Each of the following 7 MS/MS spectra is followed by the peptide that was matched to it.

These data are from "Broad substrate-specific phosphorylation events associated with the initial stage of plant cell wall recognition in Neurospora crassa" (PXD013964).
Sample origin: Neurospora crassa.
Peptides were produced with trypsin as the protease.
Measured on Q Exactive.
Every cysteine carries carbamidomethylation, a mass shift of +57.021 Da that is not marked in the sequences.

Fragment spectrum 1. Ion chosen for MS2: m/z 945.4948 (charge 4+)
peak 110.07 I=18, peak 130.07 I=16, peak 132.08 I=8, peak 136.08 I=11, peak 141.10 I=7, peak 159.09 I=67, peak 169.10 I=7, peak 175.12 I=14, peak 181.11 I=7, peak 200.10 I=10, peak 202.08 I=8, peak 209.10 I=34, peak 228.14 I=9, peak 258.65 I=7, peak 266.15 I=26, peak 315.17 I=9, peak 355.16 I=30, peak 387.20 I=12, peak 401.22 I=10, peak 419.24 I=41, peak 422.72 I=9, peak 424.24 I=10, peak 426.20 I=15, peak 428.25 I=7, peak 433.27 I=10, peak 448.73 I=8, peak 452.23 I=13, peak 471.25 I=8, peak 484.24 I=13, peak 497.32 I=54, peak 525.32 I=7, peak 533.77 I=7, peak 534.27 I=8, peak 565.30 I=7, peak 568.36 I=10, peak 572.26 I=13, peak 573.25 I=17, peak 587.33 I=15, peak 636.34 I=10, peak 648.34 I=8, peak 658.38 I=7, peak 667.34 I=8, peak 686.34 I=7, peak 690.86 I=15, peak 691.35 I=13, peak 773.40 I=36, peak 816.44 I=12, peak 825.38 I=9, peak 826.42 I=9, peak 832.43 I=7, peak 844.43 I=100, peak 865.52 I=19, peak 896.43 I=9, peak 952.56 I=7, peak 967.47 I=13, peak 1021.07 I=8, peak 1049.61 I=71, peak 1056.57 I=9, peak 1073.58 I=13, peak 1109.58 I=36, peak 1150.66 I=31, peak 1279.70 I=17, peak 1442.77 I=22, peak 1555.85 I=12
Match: HAPLPAADAPPAWSSAQAAVSNILYETPSPSLAPPKR (0.99)
Precursor mass error: +0.6 ppm
Share of listed intensity explained: 78%
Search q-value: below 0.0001
Protein's organism: Neurospora crassa
What each peak is:
immonium H: 110.07
immonium Y: 136.08
int AP-CO: 141.10
immonium W: 159.09
int AP: 169.10
y1: 175.12
a2: 181.11
int AQ: 200.10
int SN: 202.08
b2: 209.10
int NI: 228.14
b5²⁺: 258.65
int APP: 266.15
int SNI: 315.17
int PAAD: 355.16
b8²⁺: 387.20
b4: 419.24
b9²⁺: 422.72
int PAADA: 426.20
int SNIL: 428.25
y8²⁺: 433.27
int PPAW: 452.23
b10²⁺: 471.25
y4: 497.32
y10²⁺: 525.32
y5: 568.36
b6: 587.33
b13²⁺: 648.34
b7: 658.38
b8: 773.40
a9: 816.44
b9-H2O: 826.42
b9: 844.43
y8: 865.52
y9: 952.56
y10: 1049.61
b12: 1109.58
y11: 1150.66
y12: 1279.70
y13: 1442.77
y14: 1555.85

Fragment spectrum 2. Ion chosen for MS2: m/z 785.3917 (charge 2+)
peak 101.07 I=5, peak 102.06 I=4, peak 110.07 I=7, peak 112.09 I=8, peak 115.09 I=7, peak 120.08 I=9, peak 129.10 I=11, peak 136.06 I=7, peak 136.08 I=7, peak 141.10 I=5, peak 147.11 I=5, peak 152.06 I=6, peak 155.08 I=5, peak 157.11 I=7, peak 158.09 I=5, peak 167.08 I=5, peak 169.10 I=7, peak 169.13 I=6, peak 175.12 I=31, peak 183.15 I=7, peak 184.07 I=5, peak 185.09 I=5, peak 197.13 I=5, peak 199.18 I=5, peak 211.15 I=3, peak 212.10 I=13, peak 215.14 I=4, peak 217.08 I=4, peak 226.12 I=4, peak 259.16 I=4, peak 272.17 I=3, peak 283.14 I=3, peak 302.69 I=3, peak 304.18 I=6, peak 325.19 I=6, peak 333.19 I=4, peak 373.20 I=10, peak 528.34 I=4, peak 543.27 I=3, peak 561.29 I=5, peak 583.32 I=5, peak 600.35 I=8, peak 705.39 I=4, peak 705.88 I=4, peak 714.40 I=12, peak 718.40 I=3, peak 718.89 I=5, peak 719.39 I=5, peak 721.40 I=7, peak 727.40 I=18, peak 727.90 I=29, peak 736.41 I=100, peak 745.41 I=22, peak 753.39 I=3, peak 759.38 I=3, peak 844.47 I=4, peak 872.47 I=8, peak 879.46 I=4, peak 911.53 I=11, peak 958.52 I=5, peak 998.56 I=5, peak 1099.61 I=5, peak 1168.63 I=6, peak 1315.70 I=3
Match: RFS[+79.9663]TSPTLPNLTR (0.98)
Precursor mass error: -1.5 ppm
Share of listed intensity explained: 52%
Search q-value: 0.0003
Protein's organism: Neurospora crassa
What each peak is:
immonium R-NH3: 112.09
immonium F: 120.08
y1-H2O: 157.11
y1-NH3: 158.09
int SP-H2O: 167.08
y1: 175.12
int LP-CO: 183.15
int SP: 185.09
int TL-H2O: 197.13
int LP: 211.15
int PN: 212.10
int TL: 215.14
b2: 304.18
int LPN: 325.19
b3-H3PO4: 373.20
y5-NH3: 583.32
y5: 600.35
parent-H3PO4²⁺: 736.41
b7-H3PO4: 759.38
b8-H3PO4: 872.47
y8: 911.53
y9: 998.56
y10: 1099.61
y11-H3PO4: 1168.63
y12-H3PO4: 1315.70

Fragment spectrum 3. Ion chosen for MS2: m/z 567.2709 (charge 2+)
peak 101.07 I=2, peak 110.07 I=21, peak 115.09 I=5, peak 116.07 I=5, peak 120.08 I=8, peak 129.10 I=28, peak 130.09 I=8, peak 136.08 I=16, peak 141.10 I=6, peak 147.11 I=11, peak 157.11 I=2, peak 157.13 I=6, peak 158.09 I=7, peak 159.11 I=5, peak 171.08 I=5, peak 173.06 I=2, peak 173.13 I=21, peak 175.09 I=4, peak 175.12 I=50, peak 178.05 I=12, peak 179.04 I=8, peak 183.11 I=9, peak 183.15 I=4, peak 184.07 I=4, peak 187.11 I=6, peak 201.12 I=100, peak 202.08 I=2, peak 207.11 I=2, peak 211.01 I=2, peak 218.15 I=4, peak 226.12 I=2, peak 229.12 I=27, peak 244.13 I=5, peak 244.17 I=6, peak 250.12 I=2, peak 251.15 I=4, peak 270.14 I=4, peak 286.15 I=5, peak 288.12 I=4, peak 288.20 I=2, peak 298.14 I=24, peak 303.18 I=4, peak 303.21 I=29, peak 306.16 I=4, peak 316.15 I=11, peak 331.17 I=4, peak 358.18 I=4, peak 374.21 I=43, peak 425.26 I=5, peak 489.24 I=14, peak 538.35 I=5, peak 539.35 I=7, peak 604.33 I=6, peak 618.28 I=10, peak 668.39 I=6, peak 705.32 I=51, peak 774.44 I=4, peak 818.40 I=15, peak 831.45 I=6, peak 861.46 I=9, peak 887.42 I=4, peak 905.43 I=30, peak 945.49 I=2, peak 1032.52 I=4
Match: DLSLSEDAGAR (0.90)
Precursor mass error: -7.7 ppm
Share of listed intensity explained: 54%
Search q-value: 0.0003
Protein's organism: Neurospora crassa
What each peak is:
y1-H2O: 157.11
y1-NH3: 158.09
y1: 175.12
a2: 201.12
b2: 229.12
y3-NH3: 286.15
b3-H2O: 298.14
y3: 303.18
b3: 316.15
y4: 374.21
y5: 489.24
y6: 618.28
y7: 705.32
y8: 818.40
y9-H2O: 887.42
y9: 905.43

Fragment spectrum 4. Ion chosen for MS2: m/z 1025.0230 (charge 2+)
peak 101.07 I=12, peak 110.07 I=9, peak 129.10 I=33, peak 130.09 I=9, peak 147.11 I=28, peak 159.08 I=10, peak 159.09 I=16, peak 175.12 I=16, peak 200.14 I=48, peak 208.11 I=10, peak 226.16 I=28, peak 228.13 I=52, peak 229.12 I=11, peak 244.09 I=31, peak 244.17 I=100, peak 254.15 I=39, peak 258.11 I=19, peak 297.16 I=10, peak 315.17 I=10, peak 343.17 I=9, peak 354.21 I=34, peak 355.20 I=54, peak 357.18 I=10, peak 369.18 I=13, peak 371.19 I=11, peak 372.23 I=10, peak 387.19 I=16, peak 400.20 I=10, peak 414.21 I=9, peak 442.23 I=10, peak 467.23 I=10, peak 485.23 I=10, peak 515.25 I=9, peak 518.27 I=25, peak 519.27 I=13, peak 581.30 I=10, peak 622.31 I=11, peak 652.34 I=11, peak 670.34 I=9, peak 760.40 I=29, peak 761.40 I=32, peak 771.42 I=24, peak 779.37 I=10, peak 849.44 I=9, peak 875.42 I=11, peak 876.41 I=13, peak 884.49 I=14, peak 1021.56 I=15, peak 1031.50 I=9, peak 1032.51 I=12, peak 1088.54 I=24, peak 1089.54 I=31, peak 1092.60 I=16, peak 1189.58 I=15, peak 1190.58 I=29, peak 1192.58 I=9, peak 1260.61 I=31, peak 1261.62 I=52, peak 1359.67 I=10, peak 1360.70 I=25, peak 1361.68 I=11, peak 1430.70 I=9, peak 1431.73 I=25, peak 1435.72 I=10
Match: GTIDQVDEVAHINWVQPK (0.99)
Precursor mass error: -0.6 ppm
Share of listed intensity explained: 45%
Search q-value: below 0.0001
Protein's organism: Neurospora crassa
What each peak is:
immonium Q: 101.07
immonium H: 110.07
y1-H2O: 129.10
y1-NH3: 130.09
y1: 147.11
b2: 159.08
immonium W: 159.09
y2-H2O: 226.16
y2: 244.17
b3-H2O: 254.15
y3-H2O: 354.21
y3-NH3: 355.20
int IDQ: 357.18
b4-H2O: 369.18
y3: 372.23
b4: 387.19
int NWV: 400.20
int INW: 414.21
b5: 515.25
y11-NH3²⁺: 652.34
y6: 771.42
y7: 884.49
y8: 1021.56
y9: 1092.60
b12-H2O: 1260.61
y12: 1435.72

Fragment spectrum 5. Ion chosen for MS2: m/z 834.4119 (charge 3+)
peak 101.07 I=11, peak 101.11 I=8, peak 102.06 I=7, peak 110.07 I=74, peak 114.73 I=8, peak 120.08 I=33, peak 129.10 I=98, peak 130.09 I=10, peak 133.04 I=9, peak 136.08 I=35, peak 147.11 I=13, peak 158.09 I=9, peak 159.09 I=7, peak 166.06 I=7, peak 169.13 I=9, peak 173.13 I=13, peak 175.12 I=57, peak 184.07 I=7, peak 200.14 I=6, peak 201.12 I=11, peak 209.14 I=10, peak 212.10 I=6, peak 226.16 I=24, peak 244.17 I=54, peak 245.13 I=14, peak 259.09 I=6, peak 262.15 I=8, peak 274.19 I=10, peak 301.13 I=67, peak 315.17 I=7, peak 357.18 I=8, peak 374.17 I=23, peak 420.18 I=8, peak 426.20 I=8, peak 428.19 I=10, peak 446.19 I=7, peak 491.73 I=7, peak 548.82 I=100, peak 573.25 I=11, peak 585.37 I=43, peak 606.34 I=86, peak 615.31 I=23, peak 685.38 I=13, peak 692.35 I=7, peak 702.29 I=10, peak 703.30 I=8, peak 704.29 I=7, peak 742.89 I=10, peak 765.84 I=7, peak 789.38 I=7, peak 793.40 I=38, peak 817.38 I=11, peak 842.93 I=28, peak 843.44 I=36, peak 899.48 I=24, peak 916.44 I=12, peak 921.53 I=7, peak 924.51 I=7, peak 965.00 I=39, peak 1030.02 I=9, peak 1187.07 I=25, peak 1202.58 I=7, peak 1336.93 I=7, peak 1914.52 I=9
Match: KGEEEMLVTTGDDGVVRPWQVR (0.90)
Precursor mass error: -9.6 ppm
Share of listed intensity explained: 47%
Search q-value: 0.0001
Protein's organism: Neurospora crassa
What each peak is:
immonium Q: 101.07
a1: 101.11
immonium E: 102.06
y1-NH3: 158.09
immonium W: 159.09
int VT-CO: 173.13
y1: 175.12
int VT: 201.12
int ML: 245.13
int EE: 259.09
y2: 274.19
b3: 315.17
int EML: 374.17
b4-H2O: 426.20
y9²⁺: 548.82
b5: 573.25
y10²⁺: 606.34
y5: 685.38
y12²⁺: 692.35
b13²⁺: 703.30
b6: 704.29
y13²⁺: 742.89
a7: 789.38
y14²⁺: 793.40
b7: 817.38
y15²⁺: 842.93
y16²⁺: 899.48
b8: 916.44
y17²⁺: 965.00
y21²⁺: 1187.07

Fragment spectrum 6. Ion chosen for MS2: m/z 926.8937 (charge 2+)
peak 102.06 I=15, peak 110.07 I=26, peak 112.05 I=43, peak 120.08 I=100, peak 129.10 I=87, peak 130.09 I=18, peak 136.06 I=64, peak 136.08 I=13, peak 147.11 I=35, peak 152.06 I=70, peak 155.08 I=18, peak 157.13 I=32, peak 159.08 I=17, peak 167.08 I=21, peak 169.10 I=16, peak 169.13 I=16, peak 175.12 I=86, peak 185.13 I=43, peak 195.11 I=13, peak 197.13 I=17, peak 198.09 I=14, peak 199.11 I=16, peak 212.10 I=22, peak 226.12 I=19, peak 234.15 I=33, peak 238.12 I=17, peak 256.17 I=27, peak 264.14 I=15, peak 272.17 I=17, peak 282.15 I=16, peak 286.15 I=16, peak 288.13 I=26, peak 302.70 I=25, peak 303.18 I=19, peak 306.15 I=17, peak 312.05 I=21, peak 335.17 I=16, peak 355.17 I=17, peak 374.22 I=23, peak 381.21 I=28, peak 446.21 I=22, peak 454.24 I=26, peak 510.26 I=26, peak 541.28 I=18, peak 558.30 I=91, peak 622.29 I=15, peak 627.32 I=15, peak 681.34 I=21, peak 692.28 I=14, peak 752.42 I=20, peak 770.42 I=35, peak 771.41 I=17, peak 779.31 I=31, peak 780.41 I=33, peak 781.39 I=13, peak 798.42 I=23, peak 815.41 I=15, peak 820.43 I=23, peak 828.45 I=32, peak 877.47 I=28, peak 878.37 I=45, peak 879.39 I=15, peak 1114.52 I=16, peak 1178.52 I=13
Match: TGFGTLSEM[+15.9949]STS[+79.9663]PSAQR (0.90) / TGFGTLSEM[+15.9949]S[+79.9663]TSPSAQR (0.05)
Precursor mass error: +1.0 ppm
Share of listed intensity explained: 28%
Protein's organism: Neurospora crassa
What each peak is for the first candidate:
immonium E: 102.06
immonium F: 120.08
b2: 159.08
y1: 175.12
y2-NH3: 286.15
b3-H2O: 288.13
y2: 303.18
b3: 306.15
y3: 374.22
b5-H2O: 446.21
y5-NH3: 541.28
y5: 558.30
y6-H3PO4: 627.32
y8-H3PO4: 815.41
y11-H3PO4: 1178.52

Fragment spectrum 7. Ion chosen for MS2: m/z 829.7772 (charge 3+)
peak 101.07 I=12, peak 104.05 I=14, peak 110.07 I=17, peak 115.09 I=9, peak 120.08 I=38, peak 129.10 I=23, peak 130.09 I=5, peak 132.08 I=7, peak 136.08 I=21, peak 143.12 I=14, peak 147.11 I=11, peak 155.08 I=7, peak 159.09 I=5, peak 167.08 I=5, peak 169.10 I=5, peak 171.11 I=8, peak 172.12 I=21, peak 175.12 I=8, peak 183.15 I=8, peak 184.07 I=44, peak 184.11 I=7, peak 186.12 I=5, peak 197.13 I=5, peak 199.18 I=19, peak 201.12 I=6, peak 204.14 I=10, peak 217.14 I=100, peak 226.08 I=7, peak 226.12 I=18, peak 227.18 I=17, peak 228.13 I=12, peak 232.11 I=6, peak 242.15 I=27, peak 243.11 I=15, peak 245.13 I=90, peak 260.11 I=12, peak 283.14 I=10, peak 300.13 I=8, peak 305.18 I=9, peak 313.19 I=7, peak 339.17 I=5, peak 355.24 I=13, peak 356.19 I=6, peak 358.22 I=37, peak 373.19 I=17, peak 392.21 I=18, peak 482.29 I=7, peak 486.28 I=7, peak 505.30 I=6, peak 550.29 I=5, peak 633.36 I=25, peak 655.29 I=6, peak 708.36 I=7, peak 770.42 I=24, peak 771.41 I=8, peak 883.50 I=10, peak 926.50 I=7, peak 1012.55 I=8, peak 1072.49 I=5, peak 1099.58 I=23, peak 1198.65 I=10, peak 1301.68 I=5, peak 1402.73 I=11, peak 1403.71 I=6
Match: MILLQMINQGFVSEIHGAISTGK (0.99)
Precursor mass error: +2.9 ppm
Share of listed intensity explained: 71%
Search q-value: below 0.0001
Protein's organism: Neurospora crassa
What each peak is:
immonium Q: 101.07
immonium M: 104.05
immonium H: 110.07
immonium F: 120.08
y1-H2O: 129.10
y1-NH3: 130.09
y1: 147.11
y2-H2O: 186.12
int IL-CO: 199.18
int IS: 201.12
y2: 204.14
a2: 217.14
int IL: 227.18
int IN: 228.13
int QM-CO: 232.11
int LQ: 242.15
int NQ: 243.11
b2: 245.13
int QM: 260.11
int NQG: 300.13
y3: 305.18
int LLQ: 355.24
int INQ: 356.19
b3: 358.22
int LQM: 373.19
y4: 392.21
int LLQM: 486.28
y5: 505.30
y11²⁺: 550.29
y7: 633.36
y8: 770.42
y9: 883.50
y10: 1012.55
y11: 1099.58
y12: 1198.65
y14: 1402.73